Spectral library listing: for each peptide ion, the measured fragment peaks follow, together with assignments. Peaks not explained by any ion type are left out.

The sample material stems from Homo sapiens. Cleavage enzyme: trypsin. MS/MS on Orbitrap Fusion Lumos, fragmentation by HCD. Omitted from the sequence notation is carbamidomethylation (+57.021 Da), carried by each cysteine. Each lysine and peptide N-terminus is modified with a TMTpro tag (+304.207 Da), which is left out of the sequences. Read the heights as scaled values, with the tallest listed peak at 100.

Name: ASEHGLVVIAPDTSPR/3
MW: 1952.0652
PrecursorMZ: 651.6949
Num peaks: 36
110.0714 11 imm(H)
175.1188 1 y1
195.0874 1 internal HG
255.1451 4 y2-NH3
272.1717 3 y2
336.6691 2 y6^2
356.1912 3 b4-H2O^2
359.2038 2 y3
365.1964 30 b4^2
376.2512 1 b1
384.7022 3 b5-H2O^2
393.7072 100 b5^2
441.2442 2 b6-H2O^2
450.2493 51 b6^2
460.2516 23 y4
463.2841 2 b2
490.7781 1 b7-H2O^2
499.7835 35 b7^2
549.3179 10 b8^2
564.3324 2 a3
575.2786 2 y5
592.3271 20 b3
655.3047 2 y6-NH3
672.3314 20 y6
701.3910 1 a4
726.3425 1 y7-NH3
729.3863 3 b4
743.3688 21 y7
786.4074 3 b5
856.4530 28 y8
899.4897 2 b6
955.5215 30 y9
998.5547 1 b7
1054.5898 18 y10
1167.6733 4 y11
1224.6962 7 y12
Conf.: almost certain

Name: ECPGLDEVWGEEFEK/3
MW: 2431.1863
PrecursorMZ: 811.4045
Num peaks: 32
120.0810 9 imm(F)
159.0918 73 imm(W)
244.1082 7 internal WG
245.0770 19 internal DE
259.0926 6 internal EE
305.2146 8 tag ion
316.1142 6 internal GEE
373.1509 14 internal WGE
383.1927 32 internal PGLD
434.2577 24 b1
451.3206 78 y1
502.1935 8 internal WGEE
512.2353 13 internal PGLDE
562.3527 12 y2-H2O
566.2939 6 a2
580.3633 67 y2
594.2885 88 b2
727.4318 67 y3
748.3627 51 b4
833.4518 9 a5
838.4636 9 y4-H2O
856.4743 29 y4
861.4467 45 b5
976.4731 40 b6
985.5167 14 y5
1024.5266 7 y6-H2O
1042.5382 56 y6
1077.5212 10 a7
1105.5157 100 b7
1176.5892 18 a8
1204.5837 91 b8
1228.6177 30 y7
Conf.: almost certain

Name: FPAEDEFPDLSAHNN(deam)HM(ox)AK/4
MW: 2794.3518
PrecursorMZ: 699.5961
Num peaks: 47
110.0713 9 imm(H)
120.0808 66 imm(F)
185.0918 7 internal PD-CO
213.0867 15 internal PD
227.0659 8 internal ED-H2O
245.0767 13 internal ED
298.1395 7 internal PAE
305.2142 7 tag ion
326.1711 5 internal PDL
367.1357 5 internal HNN(deam)
403.7293 7 y4^2
413.1666 20 internal PAED
424.2881 10 a1
451.3202 17 y1
452.2831 100 b1
522.3575 17 y2
542.2093 5 internal PAEDE
552.6095 7 y12^3
552.9434 8 y12^3+i
554.7950 7 y7-CH4SO^2
586.7939 10 y7^2
590.3131 6 y8-CH4SO^2
605.3943 13 y3-CH4SO
620.3732 38 b3
621.2985 7 internal PDLSAH
622.3108 7 y8^2
633.8293 7 y9-CH4SO^2
665.8284 9 y9^2
669.3926 9 y3
690.3708 8 y10-CH4SO^2
722.3702 7 y10^2
742.4538 16 y4-CH4SO
747.8846 7 y11-CH4SO^2
749.4155 24 b4
779.8837 8 y11^2
796.4111 32 y12-CH4SO^2
806.4515 12 y4
819.9048 6 y12-NH3^2
828.4103 27 y12^2
857.4803 7 y5-CH4SO
864.4423 43 b5
921.4796 5 y5
965.4902 9 a6
971.5233 5 y6-CH4SO
993.4847 67 b6
1112.5585 5 a7
1140.5519 14 b7
Conf.: highly likely
Could also be: FPAEDEFPDLSAHN(deam)NHM(ox)AK: less likely

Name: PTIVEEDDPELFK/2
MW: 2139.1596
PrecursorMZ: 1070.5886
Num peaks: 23
305.2150 13 tag ion
451.3211 36 y1
485.3058 4 b2-H2O
503.3161 19 b2
588.4056 13 a3
598.3898 35 y2
616.4003 33 b3
711.4740 20 y3
715.4693 28 b4
844.5118 19 b5
937.5695 100 y5
973.5542 8 b6
1052.5961 14 y6
1061.5859 6 p-H2O^2
1088.5811 21 b7
1167.6241 6 y7
1185.5961 6 b8-H2O
1203.6080 67 b8
1296.6682 7 y8
1425.7103 9 y9
1429.7052 10 b10
1524.7775 8 y10
1542.7877 7 b11
Conf.: almost certain

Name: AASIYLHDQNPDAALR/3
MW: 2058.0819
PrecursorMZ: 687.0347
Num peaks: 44
110.0713 64 imm(H)
136.0757 49 imm(Y)
158.0924 6 y1-NH3
175.1188 28 y1
251.1502 6 internal LH
253.0930 16 internal HD
271.1766 5 y2-NH3
288.2032 5 y2
305.2144 8 tag ion
359.2398 5 y3
376.2519 6 b1
381.1514 5 internal HDQ
430.2771 68 y4
447.2885 14 b2
495.1938 6 internal HDQN
516.3099 13 b3-H2O
530.8096 10 b7^2
534.3206 45 b3
568.7756 31 y10^2
588.3226 24 b8^2
619.4092 11 a4
629.3940 17 b4-H2O
642.3567 53 y6
647.4048 88 b4
652.3527 15 b9^2
681.3607 7 p-NH3^3
709.3733 15 b10^2
756.3995 26 y7
782.4715 8 a5
810.4682 96 b5
815.4136 13 b12^2
850.9328 6 b13^2
866.4475 7 y8-H2O
867.4328 19 y8-NH3
884.4578 51 y8
895.5580 8 a6
923.5525 57 b6
982.4595 5 y9-NH3
999.4844 100 y9
1119.5189 5 y10-NH3
1136.5433 68 y10
1249.6282 23 y11
1412.6908 16 y12
1612.8026 5 y14
Conf.: almost certain